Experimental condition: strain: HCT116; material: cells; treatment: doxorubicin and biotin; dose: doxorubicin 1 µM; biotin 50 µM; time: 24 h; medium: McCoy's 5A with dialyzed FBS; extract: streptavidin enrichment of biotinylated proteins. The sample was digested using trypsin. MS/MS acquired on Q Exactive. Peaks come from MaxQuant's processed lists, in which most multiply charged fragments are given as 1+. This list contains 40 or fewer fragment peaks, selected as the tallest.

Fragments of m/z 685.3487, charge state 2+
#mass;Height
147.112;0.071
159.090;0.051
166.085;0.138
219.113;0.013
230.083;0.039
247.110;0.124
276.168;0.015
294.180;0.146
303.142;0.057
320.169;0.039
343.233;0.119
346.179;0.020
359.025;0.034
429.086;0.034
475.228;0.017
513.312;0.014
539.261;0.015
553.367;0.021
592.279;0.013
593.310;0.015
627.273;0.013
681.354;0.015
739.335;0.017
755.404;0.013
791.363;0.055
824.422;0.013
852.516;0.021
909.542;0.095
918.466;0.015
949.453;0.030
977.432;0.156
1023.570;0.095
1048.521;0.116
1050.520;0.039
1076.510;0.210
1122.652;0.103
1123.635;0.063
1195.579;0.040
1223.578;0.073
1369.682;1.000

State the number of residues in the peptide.
The peptide has 11 residues.

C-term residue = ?
K (lysine).

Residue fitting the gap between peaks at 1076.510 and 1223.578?
Taking the difference yields 147.068, in agreement with phenylalanine (F), residue mass 147.068.

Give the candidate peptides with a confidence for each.
YRPETGSWVFK - confident, 99%

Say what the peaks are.
y1	147.112
W immonium	159.090
y2-H2O	276.168
y2	294.180
b2-NH3	303.142
b2	320.169
b7	791.363
y7	824.422
a9	1048.521
y9	1050.520
b9	1076.510
a10	1195.579
b10	1223.578
precursor	1369.682